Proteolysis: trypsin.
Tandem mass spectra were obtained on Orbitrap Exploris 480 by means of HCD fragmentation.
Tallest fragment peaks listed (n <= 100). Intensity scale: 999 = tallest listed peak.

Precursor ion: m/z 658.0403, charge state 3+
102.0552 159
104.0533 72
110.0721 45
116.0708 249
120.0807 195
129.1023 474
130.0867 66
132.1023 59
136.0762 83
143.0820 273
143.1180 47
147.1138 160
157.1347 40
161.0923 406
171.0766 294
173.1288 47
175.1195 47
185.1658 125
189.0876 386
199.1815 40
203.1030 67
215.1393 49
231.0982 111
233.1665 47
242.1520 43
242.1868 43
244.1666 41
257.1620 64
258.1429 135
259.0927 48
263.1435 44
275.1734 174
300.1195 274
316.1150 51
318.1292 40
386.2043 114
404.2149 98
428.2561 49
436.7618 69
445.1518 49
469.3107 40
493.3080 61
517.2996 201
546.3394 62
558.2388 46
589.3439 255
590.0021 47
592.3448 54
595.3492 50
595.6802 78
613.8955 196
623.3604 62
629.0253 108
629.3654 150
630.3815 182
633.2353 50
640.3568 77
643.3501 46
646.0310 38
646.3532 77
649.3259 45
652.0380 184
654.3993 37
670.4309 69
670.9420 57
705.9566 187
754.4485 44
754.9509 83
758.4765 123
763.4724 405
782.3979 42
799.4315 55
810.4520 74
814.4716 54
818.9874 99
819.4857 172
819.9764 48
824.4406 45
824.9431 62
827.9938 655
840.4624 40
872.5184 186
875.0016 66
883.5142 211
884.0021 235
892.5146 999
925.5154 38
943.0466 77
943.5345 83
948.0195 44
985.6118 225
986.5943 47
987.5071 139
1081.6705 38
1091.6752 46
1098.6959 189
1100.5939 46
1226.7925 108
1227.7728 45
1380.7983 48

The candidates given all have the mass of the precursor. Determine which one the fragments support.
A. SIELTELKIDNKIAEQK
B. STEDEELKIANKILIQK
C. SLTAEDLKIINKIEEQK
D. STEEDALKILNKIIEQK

Answer: D (STEEDALKILNKIIEQK). Series b and y, matched ions: 4 for A, 8 for B, 5 for C and 24 for D.

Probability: 99%
Annotation: imm E = 102.0552 | y1-H2O = 129.1023 | y1-NH3 = 130.0867 | y1 = 147.1138 | a2 = 161.0923 | b2-H2O = 171.0766 | b2 = 189.0876 | int(TE-CO) = 203.1030 | int(TE) = 231.0982 | int(LK) = 242.1868 | y2-H2O = 257.1620 | y2-NH3 = 258.1429 | int(EE) = 259.0927 | y2 = 275.1734 | b3-H2O = 300.1195 | int(EDA) = 316.1150 | b3 = 318.1292 | y3-H2O = 386.2043 | y3 = 404.2149 | y7-NH3^2 = 428.2561 | y7^2 = 436.7618 | y8^2 = 493.3080 | y4 = 517.2996 | y15^3 = 595.3492 | y15^3+i = 595.6802 | y10^2 = 613.8955 | y16^3 = 629.0253 | y16^3+i = 629.3654 | y5 = 630.3815 | b6 = 633.2353 | parent-H2O^3 = 652.0380 | y11^2 = 670.4309 | y12^2 = 705.9566 | y13-NH3^2 = 754.9509 | y6 = 758.4765 | y13^2 = 763.4724 | y14-H2O^2 = 818.9874 | y14-NH3^2 = 819.4857 | y14^2 = 827.9938 | b15-H2O^2 = 840.4624 | y7 = 872.5184 | y15-H2O^2 = 883.5142 | y15-NH3^2 = 884.0021 | y15^2 = 892.5146 | y16^2 = 943.0466 | y8 = 985.6118 | b9 = 987.5071 | y9-NH3 = 1081.6705 | y9 = 1098.6959 | b10 = 1100.5939 | y10 = 1226.7925